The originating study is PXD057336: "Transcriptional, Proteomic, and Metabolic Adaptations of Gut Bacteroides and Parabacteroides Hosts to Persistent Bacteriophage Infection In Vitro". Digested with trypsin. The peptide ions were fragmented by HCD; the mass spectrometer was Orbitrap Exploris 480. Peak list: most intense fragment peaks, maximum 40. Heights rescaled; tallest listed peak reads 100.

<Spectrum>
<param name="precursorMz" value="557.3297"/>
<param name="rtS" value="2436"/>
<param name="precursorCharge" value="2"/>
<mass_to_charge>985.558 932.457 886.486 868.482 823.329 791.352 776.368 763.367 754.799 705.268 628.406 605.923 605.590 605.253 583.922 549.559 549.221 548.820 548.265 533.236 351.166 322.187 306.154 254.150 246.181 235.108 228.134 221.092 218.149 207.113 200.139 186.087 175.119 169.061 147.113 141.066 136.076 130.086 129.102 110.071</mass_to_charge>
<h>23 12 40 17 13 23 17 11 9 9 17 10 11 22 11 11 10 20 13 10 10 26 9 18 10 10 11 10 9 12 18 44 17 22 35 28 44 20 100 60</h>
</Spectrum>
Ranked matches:
- KVEEPVSVVK: 99%
PTMs: none
Formula: C50H88N12O16
Intensity explained: 34%
Backbone bonds with an ion: 5 of 9
From protein: Translation initiation factor IF-2 (infB, A0A414LE35)
Precursor neutral mass: 1112.645 Da
Order taken from the database: P5-V8
Matched peaks: y1-H2O = 129.102; y1-NH3 = 130.086; y1 = 147.113; y2 = 246.181; precursor-NH3^2+ = 548.820; y6 = 628.406; b8 = 868.482; y8 = 886.486; y9 = 985.558